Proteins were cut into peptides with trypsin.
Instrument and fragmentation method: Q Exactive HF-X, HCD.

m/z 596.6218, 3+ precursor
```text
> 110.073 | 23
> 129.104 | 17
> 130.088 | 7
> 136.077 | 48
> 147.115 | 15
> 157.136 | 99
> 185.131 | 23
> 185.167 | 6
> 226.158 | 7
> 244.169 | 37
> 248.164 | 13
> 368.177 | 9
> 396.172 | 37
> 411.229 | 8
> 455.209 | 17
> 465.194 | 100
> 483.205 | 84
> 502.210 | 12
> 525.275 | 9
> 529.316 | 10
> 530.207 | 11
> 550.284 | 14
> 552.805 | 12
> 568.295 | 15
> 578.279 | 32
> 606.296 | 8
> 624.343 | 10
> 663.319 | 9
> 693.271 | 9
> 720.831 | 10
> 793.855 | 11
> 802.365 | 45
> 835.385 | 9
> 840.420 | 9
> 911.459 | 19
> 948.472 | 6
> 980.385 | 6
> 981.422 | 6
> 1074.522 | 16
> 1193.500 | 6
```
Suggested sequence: ALYDNHYATDVNYTK (0.99)
Modified residues: none
Precursor mass error: +15.3 ppm
Residues whose order the peaks leave open: A1-L2, T9-D10
Ions assigned:
mz,ion
147.12,y1 +K
248.16,y2 +T
411.23,y3 +Y
525.28,y4 +N
624.34,y5 +V
840.42,y7 +TD
911.46,y8 +A
1074.52,y9 +Y
606.30,y10^2+ +H
663.32,y11^2+ +N
720.83,y12^2+ +D
802.37,y13^2+ +Y
185.13,b2 +AL
129.10,y1-18
130.09,y1-17
793.86,y13-17^2+
157.14,a2
530.21,int YDNH
110.07,imm. H
136.08,imm. Y